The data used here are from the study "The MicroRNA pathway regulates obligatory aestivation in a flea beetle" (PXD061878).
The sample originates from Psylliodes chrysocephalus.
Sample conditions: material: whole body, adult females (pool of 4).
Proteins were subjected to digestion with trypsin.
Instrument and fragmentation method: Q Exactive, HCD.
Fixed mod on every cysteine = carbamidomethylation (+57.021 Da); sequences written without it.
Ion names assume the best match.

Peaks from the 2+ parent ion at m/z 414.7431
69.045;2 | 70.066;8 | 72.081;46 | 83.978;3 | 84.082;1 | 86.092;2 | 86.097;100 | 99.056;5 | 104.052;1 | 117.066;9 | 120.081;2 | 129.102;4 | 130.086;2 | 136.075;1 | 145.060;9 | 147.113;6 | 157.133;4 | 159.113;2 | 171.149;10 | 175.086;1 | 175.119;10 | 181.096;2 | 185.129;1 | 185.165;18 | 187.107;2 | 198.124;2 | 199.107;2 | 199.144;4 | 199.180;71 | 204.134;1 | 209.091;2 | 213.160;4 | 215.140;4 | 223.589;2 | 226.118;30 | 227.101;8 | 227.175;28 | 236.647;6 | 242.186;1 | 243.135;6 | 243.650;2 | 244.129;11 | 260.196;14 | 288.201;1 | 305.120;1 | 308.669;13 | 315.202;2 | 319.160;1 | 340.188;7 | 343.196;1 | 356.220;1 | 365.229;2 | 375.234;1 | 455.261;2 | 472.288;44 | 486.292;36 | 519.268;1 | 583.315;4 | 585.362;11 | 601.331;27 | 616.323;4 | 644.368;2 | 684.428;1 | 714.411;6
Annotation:
mz,ion
147.113,y1 +K
260.196,y2 +L
486.292,y4 +PE
243.650,y4^2
585.362,y5 +V
244.129,b2 +KD
343.196,b3 +V
129.102,y1-H2O
130.086,y1-NH3
242.186,y2-H2O
226.118,b2-H2O
227.101,b2-NH3
315.202,a3
215.140,internal EL-CO
243.135,internal EL
340.188,internal PEL
70.066,immonium P
72.081,immonium V
84.082,immonium K-NH3
86.097,immonium L/I
Top hit: KDVPELK (confidence 80%)
Measured neutral mass: 827.472 Da